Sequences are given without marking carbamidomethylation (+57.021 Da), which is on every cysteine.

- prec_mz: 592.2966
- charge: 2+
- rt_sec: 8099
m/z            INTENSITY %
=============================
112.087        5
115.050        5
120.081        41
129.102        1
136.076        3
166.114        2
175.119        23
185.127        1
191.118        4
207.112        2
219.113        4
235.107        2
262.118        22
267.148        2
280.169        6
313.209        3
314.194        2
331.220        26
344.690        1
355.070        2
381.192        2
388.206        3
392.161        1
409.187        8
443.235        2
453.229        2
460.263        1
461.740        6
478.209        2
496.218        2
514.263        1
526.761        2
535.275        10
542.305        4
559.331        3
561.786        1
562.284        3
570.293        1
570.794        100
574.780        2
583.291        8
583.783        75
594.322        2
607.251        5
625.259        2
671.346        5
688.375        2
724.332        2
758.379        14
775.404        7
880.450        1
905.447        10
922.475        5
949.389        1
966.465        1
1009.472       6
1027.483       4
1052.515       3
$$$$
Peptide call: [+43.0058]-AFFSEVERR
Conf.: 0.99
Not ruled out: none close
Elemental formula: C52H78N16O16 | Theoretical neutral mass: 1182.5782 Da | Error: +0.4 ppm | Matched intensity: 70% | From protein: Proliferation-associated protein 2G4 (PA2G4, Q9UQ80) | Position in protein: 264-272 | Neutral mass: 1182.579 Da | Residues the ladder does not order: none
Explained peaks:
175.119  y1 +R
331.220  y2 +R
460.263  y3 +E
559.331  y4 +V
280.169  y4++
688.375  y5 +E
344.690  y5++
775.404  y6 +S
388.206  y6++
922.475  y7 +F
461.740  y7++
535.275  y8++ +F
115.050  b1 +[+43.0058]-A
262.118  b2 +F
409.187  b3 +F
496.218  b4 +S
625.259  b5 +E
724.332  b6 +V
1009.472  b8 +ER
313.209  y2-H2O
314.194  y2-NH3
443.235  y3-NH3
542.305  y4-NH3
671.346  y5-NH3
758.379  y6-NH3
905.447  y7-NH3
453.229  y7-NH3++
1052.515  y8-NH3
526.761  y8-NH3++
478.209  b4-H2O
607.251  b5-H2O
381.192  a3
583.291  precursor-H2O++
583.783  precursor-NH3++
207.112  internal FS-CO
235.107  internal FS
514.263  internal EVER
112.087  imm(R-NH3)
120.081  imm(F)

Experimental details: Organism of origin: Homo sapiens. Conditions of this sample: material: cells; strain: 143B.TK- and its rho0 derivative (mixed); method: SILAC labelling, Q Exactive; silac mix: rho0 cells versus parental 143B.TK- cells. Proteolytic enzyme: trypsin. Method used for fragmentation: HCD.